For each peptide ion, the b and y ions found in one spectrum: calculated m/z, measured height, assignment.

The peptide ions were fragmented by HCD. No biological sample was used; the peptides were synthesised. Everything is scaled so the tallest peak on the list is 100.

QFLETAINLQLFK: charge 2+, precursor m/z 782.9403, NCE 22
147.11 <19> y1
276.13 <62> b2
294.18 <33> y2
389.22 <48> b3
407.27 <29> y3
518.26 <29> b4
535.32 <33> y4
588.83 <10> y10²⁺
619.31 <14> b5
645.38 <10> y11²⁺
648.41 <14> y5
690.35 <19> b6
762.45 <90> y6
803.43 <14> b7
875.53 <86> y7
946.57 <71> y8
1030.56 <10> b9
1047.62 <100> y9
1158.62 <10> b10
1176.66 <62> y10
1271.70 <5> b11
1289.75 <62> y11

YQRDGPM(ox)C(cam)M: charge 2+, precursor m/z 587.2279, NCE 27
150.06 <9> y1
292.13 <18> b2
310.09 <82> y2
359.17 <3> b6²⁺
432.69 <20> b7²⁺
448.23 <17> b3
457.12 <8> y3
505.70 <5> y8²⁺
512.70 <30> b8²⁺
554.18 <15> y4
563.26 <17> b4
611.20 <7> y5
620.28 <23> b5
717.33 <8> b6
726.23 <7> y6
864.37 <100> b7
882.33 <59> y7
1010.39 <14> y8
1024.40 <9> b8

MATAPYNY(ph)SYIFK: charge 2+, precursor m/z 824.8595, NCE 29
147.11 <5> y1
203.08 <13> b2
294.18 <11> y2
304.13 <21> b3
375.17 <7> b4
407.27 <2> y3
570.33 <2> y4
589.25 <2> y8²⁺
637.78 <100> y9²⁺
657.36 <3> y5
673.30 <19> y10²⁺
723.82 <2> y11²⁺
900.39 <6> y6
1014.43 <13> y7
1177.50 <12> y8
1274.55 <86> y9
1345.59 <8> y10
1446.63 <4> y11

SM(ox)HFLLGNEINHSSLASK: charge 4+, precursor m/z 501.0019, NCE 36
147.11 <44> y1
234.14 <72> y2
260.10 <3> b4²⁺
305.18 <38> y3
316.65 <6> b5²⁺
365.20 <19> y7²⁺
372.13 <75> b3
418.27 <9> y4
422.22 <24> y8²⁺
478.76 <17> y9²⁺
505.30 <21> y5
519.20 <100> b4
523.24 <2> b9²⁺
543.28 <11> y10²⁺
566.28 <1> b15³⁺
592.33 <50> y6
600.30 <12> y11²⁺
628.82 <43> y12²⁺
632.29 <75> b5
685.36 <8> y13²⁺
729.39 <29> y7
745.37 <7> b6
802.39 <5> b7
843.43 <43> y8
916.43 <2> b8
956.52 <12> y9
1085.56 <3> y10

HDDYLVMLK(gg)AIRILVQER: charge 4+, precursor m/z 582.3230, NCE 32
175.12 <5> y1
253.09 <4> b2
368.12 <4> b3
432.22 <3> y3
484.97 <6> y11³⁺
513.82 <6> y8²⁺
528.65 <8> y12³⁺
531.18 <31> b4
531.29 <6> y4
549.34 <24> y9²⁺
561.67 <3> y13³⁺
644.27 <59> b5
670.41 <59> y10²⁺
726.95 <69> y11²⁺
743.34 <37> b6
757.46 <3> y6
792.47 <100> y12²⁺
842.01 <30> y13²⁺
874.38 <11> b7
987.46 <3> b8

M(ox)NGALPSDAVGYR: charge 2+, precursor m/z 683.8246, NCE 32
175.12 <3> y1
262.09 <17> b2
319.11 <16> b3
390.14 <23> b4
395.20 <5> y3
432.71 <5> y8²⁺
494.27 <2> y4
503.23 <3> b5
565.31 <12> y5
680.34 <2> y6
767.37 <4> y7
864.42 <100> y8
977.51 <21> y9
1048.54 <8> y10
1105.56 <13> y11
1219.61 <3> y12